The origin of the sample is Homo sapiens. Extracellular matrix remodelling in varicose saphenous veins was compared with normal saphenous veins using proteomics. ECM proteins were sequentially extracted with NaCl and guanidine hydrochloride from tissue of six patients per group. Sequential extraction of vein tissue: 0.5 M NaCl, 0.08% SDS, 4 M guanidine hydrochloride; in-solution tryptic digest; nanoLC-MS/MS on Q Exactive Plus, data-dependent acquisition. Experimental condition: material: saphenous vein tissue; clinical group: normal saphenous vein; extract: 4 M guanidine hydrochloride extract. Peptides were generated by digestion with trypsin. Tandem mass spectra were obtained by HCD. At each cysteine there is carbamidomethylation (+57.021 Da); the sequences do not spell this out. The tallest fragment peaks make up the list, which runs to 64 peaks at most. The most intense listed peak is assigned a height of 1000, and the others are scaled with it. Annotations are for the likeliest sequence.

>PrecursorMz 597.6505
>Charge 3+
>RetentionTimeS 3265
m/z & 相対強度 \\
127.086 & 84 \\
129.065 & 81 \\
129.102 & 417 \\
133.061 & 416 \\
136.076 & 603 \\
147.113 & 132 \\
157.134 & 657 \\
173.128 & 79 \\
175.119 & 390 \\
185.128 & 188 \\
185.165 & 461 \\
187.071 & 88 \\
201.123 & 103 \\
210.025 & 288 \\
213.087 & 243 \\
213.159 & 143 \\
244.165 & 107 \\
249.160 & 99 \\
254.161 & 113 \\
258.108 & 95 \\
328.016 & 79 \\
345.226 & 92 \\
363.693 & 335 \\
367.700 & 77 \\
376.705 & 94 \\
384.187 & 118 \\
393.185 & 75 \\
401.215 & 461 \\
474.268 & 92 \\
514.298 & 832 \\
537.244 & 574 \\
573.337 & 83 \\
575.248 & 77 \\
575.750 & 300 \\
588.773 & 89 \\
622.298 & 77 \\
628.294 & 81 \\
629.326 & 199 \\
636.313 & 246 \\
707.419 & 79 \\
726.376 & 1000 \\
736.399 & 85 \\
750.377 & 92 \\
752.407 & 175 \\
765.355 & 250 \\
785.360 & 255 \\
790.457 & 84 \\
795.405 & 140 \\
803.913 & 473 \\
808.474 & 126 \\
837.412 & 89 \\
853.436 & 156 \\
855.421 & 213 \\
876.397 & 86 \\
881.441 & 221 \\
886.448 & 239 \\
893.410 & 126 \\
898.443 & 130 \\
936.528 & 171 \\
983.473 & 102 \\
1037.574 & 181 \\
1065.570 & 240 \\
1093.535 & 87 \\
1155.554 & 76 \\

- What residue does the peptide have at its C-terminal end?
  Arginine, R.

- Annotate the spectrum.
  175.119 y1
401.215 y3
514.298 y4
629.326 y5
726.376 y6
363.693 y6^2
855.421 y7
983.473 y8
803.913 y14^2
185.128 b2
707.419 b7
808.474 b8
936.528 b9
1065.570 b10
384.187 y3-17
837.412 y7-18
795.405 y14-17^2
790.457 b8-18
157.134 a2
1037.574 a10
213.087 int PD
254.161 int PR
258.108 int QE
628.294 int PATTQE

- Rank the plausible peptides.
  ALPRPATTQEPDIPER 99%

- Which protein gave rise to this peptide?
  Syndecan-3 (SDC3, O75056), residues 258 to 273.

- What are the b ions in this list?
  b2, b7, b8, b9 and b10.